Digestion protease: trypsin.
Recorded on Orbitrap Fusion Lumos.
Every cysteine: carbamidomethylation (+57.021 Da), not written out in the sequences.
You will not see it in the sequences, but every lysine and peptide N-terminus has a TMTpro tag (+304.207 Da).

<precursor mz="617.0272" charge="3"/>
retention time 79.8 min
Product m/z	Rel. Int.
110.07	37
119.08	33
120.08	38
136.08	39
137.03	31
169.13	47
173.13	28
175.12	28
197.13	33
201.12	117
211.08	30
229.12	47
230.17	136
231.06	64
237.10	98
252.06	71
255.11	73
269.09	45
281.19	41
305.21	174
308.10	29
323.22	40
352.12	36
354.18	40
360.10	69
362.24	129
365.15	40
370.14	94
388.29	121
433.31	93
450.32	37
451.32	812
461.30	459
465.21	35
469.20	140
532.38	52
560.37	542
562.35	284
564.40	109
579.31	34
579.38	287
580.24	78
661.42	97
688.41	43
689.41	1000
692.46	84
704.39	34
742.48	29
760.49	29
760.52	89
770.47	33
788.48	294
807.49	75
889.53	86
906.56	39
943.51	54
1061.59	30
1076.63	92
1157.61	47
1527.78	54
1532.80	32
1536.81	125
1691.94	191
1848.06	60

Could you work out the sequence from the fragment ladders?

The precursor ion (m/z 617.0272, charge 3+) has a neutral mass of 1848.060 Da.

Series: y; read from: C-terminus; start: water plus a proton (19.018):
y1 451.32: +432.30 = K(+304.21)
y2 579.38: +128.06 = Q
y3 692.46: +113.08 = L/I
y4 807.49: +115.03 = D
y? 1061.59: +254.10 = an open gap
MH+ - last y ion: 787.48 = an open gap

b ions, from the N-terminus, starting at a proton (1.007):
b1 362.24: +361.23 = G with the terminal +304.21
b2 461.30: +99.06 = V
b3 560.37: +99.07 = V
b4 689.41: +129.04 = E
b5 788.48: +99.07 = V
b6 889.53: +101.05 = T
b8 1157.61: +268.08 = perhaps H + M (order unknown)
From the last b ion to the whole peptide (MH+, less water): 673.45 = an open gap

b 889.53 plus y 807.49 differs from the neutral mass plus two protons by 153.05 = H(+15.99)

Matched peptide: GVVEVTH[Oxidation]DLQK. Calculated mass: 1848.060 Da. The masses do not tell L from I, so that choice is not read from the ladders.

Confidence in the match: high, 90%
Peak identities: b4 = 689.41 | y1 = 451.32 | b3 = 560.37 | b2 = 461.30 | b5 = 788.48 | y2 = 579.38 | y2-NH3 = 562.35 | intact tag = 305.21 | VTH[Oxidation]D internal = 469.20 | b1 = 362.24 | VT internal = 201.12 | TH[Oxidation]-H2O internal = 237.10 | a4 = 661.42 | TH[Oxidation]D internal = 370.14 | a2 = 433.31 | b6 = 889.53 | y3 = 692.46 | y4 = 807.49 | TH[Oxidation] internal = 255.11 | y5-NH3 = 943.51 | a3 = 532.38 | b8 = 1157.61 | VE internal = 229.12 | H[Oxidation]D internal = 269.09 | VTH[Oxidation] internal = 354.18 | immonium H = 110.07 | TH[Oxidation]D-H2O internal = 352.12 | b8 2+ = 579.31 | b5-H2O = 770.47 | y6 = 1061.59 | a5 = 760.49 | VT-CO internal = 173.13